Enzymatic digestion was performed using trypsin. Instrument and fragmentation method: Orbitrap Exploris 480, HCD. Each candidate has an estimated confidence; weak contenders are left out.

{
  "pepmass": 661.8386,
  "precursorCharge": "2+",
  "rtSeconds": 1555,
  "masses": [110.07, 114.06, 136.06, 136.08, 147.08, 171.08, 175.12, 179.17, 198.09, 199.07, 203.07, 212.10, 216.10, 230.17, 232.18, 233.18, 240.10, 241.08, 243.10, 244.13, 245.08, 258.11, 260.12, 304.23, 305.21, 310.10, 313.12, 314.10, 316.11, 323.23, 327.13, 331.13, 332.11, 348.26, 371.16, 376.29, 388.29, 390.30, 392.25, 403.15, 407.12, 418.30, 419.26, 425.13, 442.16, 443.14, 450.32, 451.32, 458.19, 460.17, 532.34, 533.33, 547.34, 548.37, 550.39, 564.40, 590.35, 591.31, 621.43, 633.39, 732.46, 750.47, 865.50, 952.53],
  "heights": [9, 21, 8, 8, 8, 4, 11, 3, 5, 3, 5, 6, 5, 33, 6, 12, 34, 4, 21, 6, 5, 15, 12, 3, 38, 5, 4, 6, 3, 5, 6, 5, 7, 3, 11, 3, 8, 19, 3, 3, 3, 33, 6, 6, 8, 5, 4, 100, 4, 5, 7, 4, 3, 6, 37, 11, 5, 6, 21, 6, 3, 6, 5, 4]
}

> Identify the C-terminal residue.
K (lysine).

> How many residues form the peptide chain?
It contains 9 residues.

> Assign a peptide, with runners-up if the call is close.
[+42.0106]-AEQSDEAVK[+304.2071] [0.99]

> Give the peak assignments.
m/z 451.32: y1
m/z 550.39: y2
m/z 621.43: y3
m/z 750.47: y4
m/z 865.50: y5
m/z 952.53: y6
m/z 114.06: b1
m/z 243.10: b2
m/z 371.16: b3
m/z 458.19: b4
m/z 732.46: y4-18
m/z 313.12: int. QSD-18
m/z 314.10: int. SDE-18
m/z 316.11: int. DEA
m/z 331.13: int. QSD
m/z 332.11: int. SDE
m/z 403.15: int. SDEA
m/z 460.17: int. EQSD
m/z 305.21: intact tag